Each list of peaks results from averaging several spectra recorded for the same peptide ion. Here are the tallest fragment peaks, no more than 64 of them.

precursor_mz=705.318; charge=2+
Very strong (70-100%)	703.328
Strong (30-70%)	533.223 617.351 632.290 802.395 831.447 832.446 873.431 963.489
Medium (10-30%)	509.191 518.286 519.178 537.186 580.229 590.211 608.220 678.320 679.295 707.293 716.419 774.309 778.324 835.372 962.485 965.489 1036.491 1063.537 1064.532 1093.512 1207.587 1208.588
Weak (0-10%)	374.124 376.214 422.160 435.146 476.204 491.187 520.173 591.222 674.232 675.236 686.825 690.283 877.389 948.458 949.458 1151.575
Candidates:
  DGGSGYAVAVGEDGR | 99%
PTMs: none
Molecular formula: C57H88N18O24
Calculated monoisotopic mass: 1408.6219 Da
Peak assignments:
703.328,y7
873.431,y9
802.395,y8
533.223,y5
632.290,y6
707.293,b8
608.220,b7
590.211,b7-18
509.191,a6
537.186,b6
778.324,b9
580.229,a7
1093.512,y11
1036.491,y10
519.178,b6-18
679.295,a8
374.124,b5
591.222,b7-18 iso1
877.389,b10
520.173,b6-18 iso1
476.204,y4

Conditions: The sample analysed here came from Zea mays. Fragmentation type: CID.